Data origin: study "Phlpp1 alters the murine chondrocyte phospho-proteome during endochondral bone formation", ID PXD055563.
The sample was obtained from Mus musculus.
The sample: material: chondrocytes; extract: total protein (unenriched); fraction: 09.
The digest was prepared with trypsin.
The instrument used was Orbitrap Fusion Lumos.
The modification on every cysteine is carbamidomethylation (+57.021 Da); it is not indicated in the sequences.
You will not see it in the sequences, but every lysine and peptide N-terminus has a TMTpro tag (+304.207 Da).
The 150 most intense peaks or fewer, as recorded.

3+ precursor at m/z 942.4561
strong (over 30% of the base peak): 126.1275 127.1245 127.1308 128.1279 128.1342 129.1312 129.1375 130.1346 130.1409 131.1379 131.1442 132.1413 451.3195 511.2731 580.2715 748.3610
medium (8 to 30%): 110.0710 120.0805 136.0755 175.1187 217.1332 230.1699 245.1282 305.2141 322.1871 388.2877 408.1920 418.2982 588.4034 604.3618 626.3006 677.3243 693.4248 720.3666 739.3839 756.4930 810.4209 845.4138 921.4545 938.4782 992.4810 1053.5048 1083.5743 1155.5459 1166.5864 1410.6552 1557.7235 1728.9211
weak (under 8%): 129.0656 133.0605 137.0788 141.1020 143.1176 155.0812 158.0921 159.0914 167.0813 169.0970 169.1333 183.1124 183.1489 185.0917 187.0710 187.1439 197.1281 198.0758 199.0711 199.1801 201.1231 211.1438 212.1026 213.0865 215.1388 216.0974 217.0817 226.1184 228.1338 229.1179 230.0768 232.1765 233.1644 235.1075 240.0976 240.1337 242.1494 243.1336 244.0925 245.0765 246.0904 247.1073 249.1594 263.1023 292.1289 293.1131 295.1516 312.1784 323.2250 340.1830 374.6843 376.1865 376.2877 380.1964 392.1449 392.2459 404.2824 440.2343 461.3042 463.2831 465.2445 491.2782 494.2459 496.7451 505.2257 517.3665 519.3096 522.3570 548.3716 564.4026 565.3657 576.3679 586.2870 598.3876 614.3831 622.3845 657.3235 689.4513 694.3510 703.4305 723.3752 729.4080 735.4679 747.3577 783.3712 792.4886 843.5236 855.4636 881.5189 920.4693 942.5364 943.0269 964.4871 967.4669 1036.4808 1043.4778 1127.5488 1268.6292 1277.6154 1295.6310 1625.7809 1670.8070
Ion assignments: 175.1187 = y1, 312.1784 = y2, 440.2343 = y3, 511.2731 = y4, 626.3006 = y5, 739.3839 = y6, 810.4209 = y7, 938.4782 = y8, 1053.5048 = y9, 1166.5864 = y10, 1295.6310 = y11, 1410.6552 = y12, 1557.7235 = y13, 1670.8070 = y14, 465.2445 = b1, 580.2715 = b2, 677.3243 = b3, 748.3610 = b4, 845.4138 = b5, 992.4810 = b6, 1155.5459 = b7, 1268.6292 = b8, 158.0921 = y1-NH3, 295.1516 = y2-NH3, 494.2459 = y4-NH3, 920.4693 = y8-H2O, 921.4545 = y8-NH3, 1036.4808 = y9-NH3, 1277.6154 = y11-H2O, 720.3666 = a4, 964.4871 = a6, 1127.5488 = a7, 141.1020 = internal PA-CO, 169.0970 = internal PA, 185.0917 = internal DP-CO, 187.0710 = internal DA, 201.1231 = internal ID-CO, 213.0865 = internal DP, 215.1388 = internal EI-CO, 216.0974 = internal DQ-CO, 217.0817 = internal DE-CO, 217.1332 = internal PF-CO, 229.1179 = internal ID, 235.1075 = internal FD-CO, 243.1336 = internal EI, 244.0925 = internal DQ, 245.0765 = internal DE, 245.1282 = internal PF, 263.1023 = internal FD, 376.1865 = internal LFD, 392.1449 = internal FDE, 408.1920 = internal PFY, 505.2257 = internal LFDE, 783.3712 = internal PFYLFD, 110.0710 = imm(H), 120.0805 = imm(F), 136.0755 = imm(Y), 305.2141 = cleaved tag, 126.1275 = tag reporter, 127.1245 = tag reporter, 127.1308 = tag reporter, 128.1279 = tag reporter, 128.1342 = tag reporter, 129.1312 = tag reporter, 129.1375 = tag reporter, 130.1346 = tag reporter, 130.1409 = tag reporter, 131.1379 = tag reporter, 131.1442 = tag reporter, 132.1413 = tag reporter, 137.0788 = imm(Y) 13C
Call: CDPAPFYLFDEIDQALDAQHR
Confidence: high, 99%
PTMs: only the fixed ones
Formula: C120[13C]7H186N30[15N]2O39S
Monoisotopic mass: 2824.3451 Da
Error: +0.5 ppm
Explained intensity: 73%
Bond coverage: 20 of 20
Protein's organism: Mus musculus
Observed mass: 2824.346 Da
Stretches of unproven order: none